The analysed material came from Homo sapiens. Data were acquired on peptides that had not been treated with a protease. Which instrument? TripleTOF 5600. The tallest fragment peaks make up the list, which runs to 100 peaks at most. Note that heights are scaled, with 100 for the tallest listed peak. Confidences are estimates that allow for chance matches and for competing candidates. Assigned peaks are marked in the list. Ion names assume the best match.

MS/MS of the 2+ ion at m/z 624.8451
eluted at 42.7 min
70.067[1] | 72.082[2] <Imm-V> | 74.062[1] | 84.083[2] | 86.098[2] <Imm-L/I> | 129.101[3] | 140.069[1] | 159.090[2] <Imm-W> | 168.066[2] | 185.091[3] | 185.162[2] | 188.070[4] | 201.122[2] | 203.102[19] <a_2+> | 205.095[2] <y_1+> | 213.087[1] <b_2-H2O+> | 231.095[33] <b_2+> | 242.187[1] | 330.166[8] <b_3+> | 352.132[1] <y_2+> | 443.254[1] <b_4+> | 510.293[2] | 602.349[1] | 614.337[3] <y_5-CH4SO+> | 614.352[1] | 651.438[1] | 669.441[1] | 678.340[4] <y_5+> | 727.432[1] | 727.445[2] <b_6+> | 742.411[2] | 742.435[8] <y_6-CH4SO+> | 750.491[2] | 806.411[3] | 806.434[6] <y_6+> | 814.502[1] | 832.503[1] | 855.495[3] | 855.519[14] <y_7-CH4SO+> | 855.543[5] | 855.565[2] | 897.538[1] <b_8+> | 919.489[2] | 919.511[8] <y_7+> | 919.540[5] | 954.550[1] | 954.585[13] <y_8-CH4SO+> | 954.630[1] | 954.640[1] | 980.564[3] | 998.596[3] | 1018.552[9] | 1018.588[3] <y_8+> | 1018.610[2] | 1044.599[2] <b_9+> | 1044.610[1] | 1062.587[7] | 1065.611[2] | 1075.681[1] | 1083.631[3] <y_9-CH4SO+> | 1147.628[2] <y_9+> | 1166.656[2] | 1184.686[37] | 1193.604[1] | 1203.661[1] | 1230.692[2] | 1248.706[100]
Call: TEVLKRLGM[Oxidation]W [0.99]
Mass error: +4.8 ppm | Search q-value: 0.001 | Protein's organism: Homo sapiens | Neutral mass: 1247.676 Da | Order not shown by the fragments: L7-G8